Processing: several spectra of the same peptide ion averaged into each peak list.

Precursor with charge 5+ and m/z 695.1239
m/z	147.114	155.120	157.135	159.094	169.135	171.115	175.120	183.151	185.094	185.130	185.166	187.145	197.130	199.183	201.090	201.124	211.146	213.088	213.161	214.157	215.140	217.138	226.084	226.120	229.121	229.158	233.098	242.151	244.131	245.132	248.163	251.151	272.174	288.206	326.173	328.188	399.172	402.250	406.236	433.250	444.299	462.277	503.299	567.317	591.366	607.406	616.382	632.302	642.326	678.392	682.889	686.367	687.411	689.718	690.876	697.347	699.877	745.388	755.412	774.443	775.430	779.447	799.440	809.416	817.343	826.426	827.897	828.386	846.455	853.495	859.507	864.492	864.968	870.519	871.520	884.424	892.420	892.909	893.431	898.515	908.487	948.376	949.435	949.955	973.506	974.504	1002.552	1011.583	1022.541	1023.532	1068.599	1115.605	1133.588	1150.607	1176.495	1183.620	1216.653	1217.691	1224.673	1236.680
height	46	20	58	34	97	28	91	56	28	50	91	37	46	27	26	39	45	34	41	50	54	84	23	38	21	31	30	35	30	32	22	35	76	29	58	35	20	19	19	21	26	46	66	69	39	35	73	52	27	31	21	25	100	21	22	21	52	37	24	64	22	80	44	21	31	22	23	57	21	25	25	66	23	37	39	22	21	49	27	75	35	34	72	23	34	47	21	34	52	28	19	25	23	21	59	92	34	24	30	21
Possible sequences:
1. IMETTDLHSNMMDFDYYKDTATEKFGLVR 0.60
Matched peaks: {"175.120": "y1", "444.299": "y4", "591.366": "y5", "1236.680": "y11", "682.889": "y12++", "245.132": "b2", "755.412": "y13-H2O++", "217.138": "a2"}

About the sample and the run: The origin of the sample is Escherichia coli. These are HCD spectra.